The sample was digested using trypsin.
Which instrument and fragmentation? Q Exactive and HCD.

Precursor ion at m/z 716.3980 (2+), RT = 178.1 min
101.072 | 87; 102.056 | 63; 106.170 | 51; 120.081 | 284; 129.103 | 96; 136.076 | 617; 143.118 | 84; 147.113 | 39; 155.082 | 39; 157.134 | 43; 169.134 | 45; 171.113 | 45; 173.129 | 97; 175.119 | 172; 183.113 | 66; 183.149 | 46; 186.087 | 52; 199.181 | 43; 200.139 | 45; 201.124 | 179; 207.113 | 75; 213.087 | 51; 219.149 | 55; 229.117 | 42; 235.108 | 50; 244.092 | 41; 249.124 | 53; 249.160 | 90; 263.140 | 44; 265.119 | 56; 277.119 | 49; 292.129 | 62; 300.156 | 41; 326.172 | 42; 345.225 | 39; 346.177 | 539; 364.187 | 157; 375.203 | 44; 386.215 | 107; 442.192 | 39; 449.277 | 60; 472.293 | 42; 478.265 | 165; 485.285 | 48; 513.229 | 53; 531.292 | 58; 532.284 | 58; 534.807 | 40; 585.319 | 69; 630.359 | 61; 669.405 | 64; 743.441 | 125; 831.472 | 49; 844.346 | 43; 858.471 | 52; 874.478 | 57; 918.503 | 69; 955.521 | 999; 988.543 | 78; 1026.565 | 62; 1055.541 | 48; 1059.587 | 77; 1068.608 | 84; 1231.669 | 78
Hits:
#1 VTYLPDLVEVQR, 99%
Chemical formula: C65H106N16O20 | Matched intensity: 60% | Cleavages seen: 8 of 11 | Measured neutral mass: 1430.781 Da | Specificity: one end was not made by the enzyme | Order not fixed by the main ion series: V1-T2, E9-Q11
Peak assignments:
101.072: imm(Q)
102.056: imm(E)
136.076: imm(Y)
173.129: a2
175.119: y1
183.113: b2-H2O
201.124: b2
213.087: int PD
229.117: int DL
265.119: int TY
326.172: int LPD
346.177: b3-H2O
364.187: b3
478.265: y8²⁺
531.292: y4
534.807: y9²⁺
630.359: y5
743.441: y6
858.471: y7
955.521: y8
1068.608: y9
1231.669: y10